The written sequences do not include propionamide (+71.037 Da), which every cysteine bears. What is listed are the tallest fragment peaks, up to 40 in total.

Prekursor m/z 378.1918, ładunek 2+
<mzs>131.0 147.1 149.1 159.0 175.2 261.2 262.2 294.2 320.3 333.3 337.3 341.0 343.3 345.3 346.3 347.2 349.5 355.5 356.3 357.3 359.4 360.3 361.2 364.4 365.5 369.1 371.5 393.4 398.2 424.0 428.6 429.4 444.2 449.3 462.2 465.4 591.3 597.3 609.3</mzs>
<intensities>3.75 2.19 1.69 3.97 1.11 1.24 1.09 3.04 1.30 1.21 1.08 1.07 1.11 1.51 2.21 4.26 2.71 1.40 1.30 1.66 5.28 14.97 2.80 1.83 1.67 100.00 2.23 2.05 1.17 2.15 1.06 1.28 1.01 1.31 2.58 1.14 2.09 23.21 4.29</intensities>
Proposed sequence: GTGM(ox)VFK
Chance of being right: 95%
Precursor error: +0.9 ppm; Share of listed intensity explained: 70%; Cleavages seen: 4 of 6; Protein match: DNA-directed RNA polymerase subunit beta' (rpoC, Q18CF3); Species: Clostridioides difficile; Residues whose order the peaks leave open: G1-T2, G3-M4
Matched peaks:
  131.0 a2
  147.1 y1
  159.0 b2
  294.2 y2
  369.1 parent-18^2+
  393.4 y3
  462.2 b5
  591.3 b6-18
  597.3 y5
  609.3 b6

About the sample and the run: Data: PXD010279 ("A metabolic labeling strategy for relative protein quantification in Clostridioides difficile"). Material from Clostridioides difficile 630 was analysed. Recorded for this sample: strain: 630Δerm; material: cells; extract: cytosolic protein fraction; medium: brain heart infusion (BHI) complex medium; time: late exponential phase; internal standard: 15N-labelled cells grown on 15N-CDCM. The protein sample was treated with trypsin for digestion. Instrument: LTQ Orbitrap Velos; fragmentation: CID. Low-resolution MS/MS; allow 0.5 m/z on fragment masses.